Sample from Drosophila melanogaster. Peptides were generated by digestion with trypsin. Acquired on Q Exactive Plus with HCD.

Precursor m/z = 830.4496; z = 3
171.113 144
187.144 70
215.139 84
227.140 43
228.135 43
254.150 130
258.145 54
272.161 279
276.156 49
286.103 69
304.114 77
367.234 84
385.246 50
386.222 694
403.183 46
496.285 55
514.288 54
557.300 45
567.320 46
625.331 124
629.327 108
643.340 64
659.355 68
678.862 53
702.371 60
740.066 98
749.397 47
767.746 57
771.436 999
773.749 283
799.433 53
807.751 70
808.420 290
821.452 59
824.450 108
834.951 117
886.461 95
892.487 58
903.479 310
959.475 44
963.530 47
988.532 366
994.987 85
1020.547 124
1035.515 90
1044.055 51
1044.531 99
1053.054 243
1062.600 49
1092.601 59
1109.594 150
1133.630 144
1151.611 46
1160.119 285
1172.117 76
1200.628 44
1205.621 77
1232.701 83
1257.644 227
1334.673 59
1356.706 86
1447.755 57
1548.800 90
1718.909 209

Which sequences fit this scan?
GITLEGLHAQLVGSNLDPREIEK
Estimated confidence: near certain
Lower-ranked matches: none

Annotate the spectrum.
276.156 y2, 771.436 y6, 386.222 y6²⁺, 886.461 y7, 557.300 y9²⁺, 1200.628 y10, 1257.644 y11, 629.327 y11²⁺, 1356.706 y12, 678.862 y12²⁺, 799.433 y14²⁺, 834.951 y15²⁺, 903.479 y16²⁺, 988.532 y18²⁺, 1053.054 y19²⁺, 1109.594 y20²⁺, 740.066 y20³⁺, 1160.119 y21²⁺, 773.749 y21³⁺, 171.113 b2, 272.161 b3, 385.246 b4, 514.288 b5, 821.452 b8, 892.487 b9, 1020.547 b10, 1133.630 b11, 567.320 b11²⁺, 1232.701 b12, 1718.909 b17, 1172.117 b22²⁺, 258.145 y2-H2O, 1044.055 y19-H2O²⁺, 1044.531 y19-NH3²⁺, 1151.611 y21-NH3²⁺, 254.150 b3-H2O, 367.234 b4-H2O, 824.450 precursor-H2O³⁺, 187.144 internal IT-CO, 215.139 internal IT, 228.135 internal NL, 496.285 internal PREI, 625.331 internal PREIE